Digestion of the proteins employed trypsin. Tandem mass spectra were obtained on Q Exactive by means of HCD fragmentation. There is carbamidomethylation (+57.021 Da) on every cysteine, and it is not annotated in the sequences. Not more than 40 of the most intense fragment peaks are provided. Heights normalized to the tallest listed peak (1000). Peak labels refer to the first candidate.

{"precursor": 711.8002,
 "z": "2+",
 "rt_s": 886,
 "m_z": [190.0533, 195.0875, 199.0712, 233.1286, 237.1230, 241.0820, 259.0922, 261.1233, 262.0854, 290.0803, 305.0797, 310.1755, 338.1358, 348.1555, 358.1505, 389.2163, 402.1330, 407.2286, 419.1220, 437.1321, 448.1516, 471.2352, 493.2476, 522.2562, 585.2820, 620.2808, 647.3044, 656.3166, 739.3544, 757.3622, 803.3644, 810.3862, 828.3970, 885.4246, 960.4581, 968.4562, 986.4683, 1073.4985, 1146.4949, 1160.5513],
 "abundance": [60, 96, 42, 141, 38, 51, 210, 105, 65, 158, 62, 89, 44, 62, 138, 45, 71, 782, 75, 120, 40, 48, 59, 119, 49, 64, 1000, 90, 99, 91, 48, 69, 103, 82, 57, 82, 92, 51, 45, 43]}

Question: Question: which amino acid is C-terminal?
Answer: Glutamate, i.e. E.

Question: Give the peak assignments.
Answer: y3 +CEE = 437.1321, b2 +GH = 195.0875, b3 +Y = 358.1505, b4 +L = 471.2352, b5 +N = 585.2820, b6 +A = 656.3166, b7 +T = 757.3622, b8 +A = 828.3970, b9 +G = 885.4246, b10 +T = 986.4683, b11 +C = 1146.4949, y2-18 = 259.0922, y3-18 = 419.1220, b7-18 = 739.3544, b8-18 = 810.3862, b10-18 = 968.4562, int. GTCE = 448.1516

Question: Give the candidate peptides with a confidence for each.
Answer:
#1 GHYLNATAGTCEE (confidence 99%)

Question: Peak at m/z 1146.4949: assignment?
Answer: m/z: 1146.4949 | Ion: b11 | Description: the first 11 residues (GHYLNATAGTC), charge 1+

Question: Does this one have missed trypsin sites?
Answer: None present.